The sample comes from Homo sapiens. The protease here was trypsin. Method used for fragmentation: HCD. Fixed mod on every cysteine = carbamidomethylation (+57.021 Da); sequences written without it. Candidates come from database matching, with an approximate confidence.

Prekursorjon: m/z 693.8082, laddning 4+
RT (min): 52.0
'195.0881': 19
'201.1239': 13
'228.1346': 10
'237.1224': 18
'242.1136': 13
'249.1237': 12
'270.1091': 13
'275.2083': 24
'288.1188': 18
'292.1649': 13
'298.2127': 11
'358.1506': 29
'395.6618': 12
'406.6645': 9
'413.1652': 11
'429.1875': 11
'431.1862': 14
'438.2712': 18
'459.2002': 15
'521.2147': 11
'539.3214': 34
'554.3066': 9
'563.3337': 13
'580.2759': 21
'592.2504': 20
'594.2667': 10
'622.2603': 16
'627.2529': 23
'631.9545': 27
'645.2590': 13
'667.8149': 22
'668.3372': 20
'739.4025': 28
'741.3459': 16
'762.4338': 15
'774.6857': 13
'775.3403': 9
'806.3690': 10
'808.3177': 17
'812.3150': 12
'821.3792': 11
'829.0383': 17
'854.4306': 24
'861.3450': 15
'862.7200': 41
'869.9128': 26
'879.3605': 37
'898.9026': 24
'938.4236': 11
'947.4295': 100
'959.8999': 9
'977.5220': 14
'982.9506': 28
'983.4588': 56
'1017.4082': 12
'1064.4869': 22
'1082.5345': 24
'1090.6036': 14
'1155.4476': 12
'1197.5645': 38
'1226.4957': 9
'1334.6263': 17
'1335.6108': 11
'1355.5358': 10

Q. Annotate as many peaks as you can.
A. y(2) (275.2083), y(3) (438.2712), y(4) (539.3214), y(6) (739.4025), y(7) (854.4306), y(8) (983.4588), y(9) (1082.5345), y(10) (1197.5645), y(11) (1334.6263), y(11)^2 (667.8149), y(12)^2 (741.3459), y(15)^2 (898.9026), y(16)^2 (947.4295), y(16)^3 (631.9545), y(17)^2 (982.9506), y(18)^2 (1064.4869), y(20)^3 (774.6857), y(21)^3 (829.0383), y(22)^3 (862.7200), b(3) (288.1188), b(6) (645.2590), b(7) (808.3177), b(8) (879.3605), b(17)^2 (959.8999), b(18)^2 (1017.4082), y(16)-H2O^2 (938.4236), b(3)-H2O (270.1091), b(6)-H2O (627.2529), b(7)-H2O^2 (395.6618), b(8)-H2O (861.3450), b(8)-H2O^2 (431.1862), int GH (195.0881), int YK (292.1649), int YGH (358.1506), int PGEE (413.1652), int GHYA (429.1875), int TYGH (459.2002), int YGHY (521.2147)

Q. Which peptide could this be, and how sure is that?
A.
1) N[Deamidated]ATYGHYAPGEEFHDVEDAETYKK	99%

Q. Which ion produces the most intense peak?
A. m/z 947.4295 is y(16)^2: the last 16 residues (PGEEFHDVEDAETYKK), charge 2+.

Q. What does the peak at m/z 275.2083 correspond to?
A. Assignment for m/z 275.2083: y(2), i.e. the last 2 residues (KK), charge 1+.